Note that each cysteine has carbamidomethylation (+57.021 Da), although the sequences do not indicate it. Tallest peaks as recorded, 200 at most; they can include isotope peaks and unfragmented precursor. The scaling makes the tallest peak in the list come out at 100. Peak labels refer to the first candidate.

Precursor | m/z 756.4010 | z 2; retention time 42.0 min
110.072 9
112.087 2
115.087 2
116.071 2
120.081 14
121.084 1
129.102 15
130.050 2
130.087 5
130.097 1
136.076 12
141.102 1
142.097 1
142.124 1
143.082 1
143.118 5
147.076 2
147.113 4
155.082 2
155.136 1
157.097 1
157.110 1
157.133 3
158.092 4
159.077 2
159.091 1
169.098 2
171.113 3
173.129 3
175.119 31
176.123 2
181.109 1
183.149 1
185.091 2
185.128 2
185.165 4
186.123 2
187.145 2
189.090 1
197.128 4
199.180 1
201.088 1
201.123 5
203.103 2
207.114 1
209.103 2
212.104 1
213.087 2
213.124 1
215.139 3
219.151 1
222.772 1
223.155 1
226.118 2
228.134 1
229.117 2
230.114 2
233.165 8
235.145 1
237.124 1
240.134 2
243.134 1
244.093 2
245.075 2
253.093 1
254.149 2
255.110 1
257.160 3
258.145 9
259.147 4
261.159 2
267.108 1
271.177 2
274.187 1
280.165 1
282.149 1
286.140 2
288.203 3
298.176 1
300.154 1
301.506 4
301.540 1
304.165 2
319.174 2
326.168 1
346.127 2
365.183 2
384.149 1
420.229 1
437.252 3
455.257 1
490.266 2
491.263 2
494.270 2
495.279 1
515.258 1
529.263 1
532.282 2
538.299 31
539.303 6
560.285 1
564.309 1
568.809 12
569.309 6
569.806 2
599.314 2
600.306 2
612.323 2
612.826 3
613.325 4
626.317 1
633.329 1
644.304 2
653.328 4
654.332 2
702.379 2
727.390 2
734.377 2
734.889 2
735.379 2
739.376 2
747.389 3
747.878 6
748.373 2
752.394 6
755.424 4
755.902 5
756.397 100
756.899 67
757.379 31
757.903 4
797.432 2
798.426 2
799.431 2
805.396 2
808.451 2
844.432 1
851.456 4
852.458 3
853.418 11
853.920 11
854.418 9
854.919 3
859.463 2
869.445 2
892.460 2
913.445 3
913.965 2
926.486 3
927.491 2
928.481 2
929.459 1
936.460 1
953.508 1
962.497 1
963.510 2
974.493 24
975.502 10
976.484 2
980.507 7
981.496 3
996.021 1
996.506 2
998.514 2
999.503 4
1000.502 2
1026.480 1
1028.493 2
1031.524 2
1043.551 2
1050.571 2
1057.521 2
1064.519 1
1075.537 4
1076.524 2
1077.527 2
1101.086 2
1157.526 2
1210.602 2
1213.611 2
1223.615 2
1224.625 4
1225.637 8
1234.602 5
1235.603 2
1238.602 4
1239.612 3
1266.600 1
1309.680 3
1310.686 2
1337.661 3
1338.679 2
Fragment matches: 175.119: y1 +R; 274.187: y2 +V; 437.252: y3 +Y; 538.299: y4 +T; 653.328: y5 +D; 752.394: y6 +V; 851.456: y7 +V; 980.507: y8 +E; 568.809: y9++ +R; 626.317: y10++ +D; 261.159: b2 +FL; 532.282: b4 +DR; 859.463: b7 +EVV; 974.493: b8 +D; 1075.537: b9 +T; 1238.602: b10 +Y; 1337.661: b11 +V; 157.110: y1-H2O; 158.092: y1-NH3; 257.160: y2-NH3; 420.229: y3-NH3; 734.377: y6-H2O; 962.497: y8-H2O; 560.285: y9-NH3++; 1234.602: y10-NH3; 515.258: b4-NH3; 644.304: b5-NH3; 1057.521: b9-H2O; 529.263: b9-H2O++; 233.165: a2; 1210.602: a10; 1309.680: a11; 747.389: prec-H2O++; 747.878: prec-NH3++; 756.397: prec++; 201.123: int LD-CO; 229.117: int LD; 112.087: imm(R-NH3); 120.081: imm(F); 136.076: imm(Y); 121.084: imm(F) M+1; 176.123: y1 M+1; 539.303: y4 M+1; 569.309: y9++ M+1; 569.806: y9++ M+2; 654.332: y5 M+1; 735.379: y6-H2O M+1; 748.373: prec-NH3++ M+1; 756.899: prec++ M+1; 852.458: y7 M+1; 975.502: b8 M+1; 1235.603: y10-NH3 M+1; 1239.612: b10 M+1; 1310.686: a11 M+1
Rank 1: FLDREVVDTYVR (99%)
Modifications: none
Mass error: +6.2 ppm
Explained intensity: 55%
Bond coverage: 10 of 11
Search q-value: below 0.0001
From protein: NADH-quinone oxidoreductase subunit L (OGH68_21460, A0ABY6IAN8)

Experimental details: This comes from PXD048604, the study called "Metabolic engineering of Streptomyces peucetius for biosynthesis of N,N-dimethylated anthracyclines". The sample is from Streptomyces peucetius subsp. caesius. Digested with trypsin. Mass spectrometer: Q Exactive HF. Fragmentation method: HCD.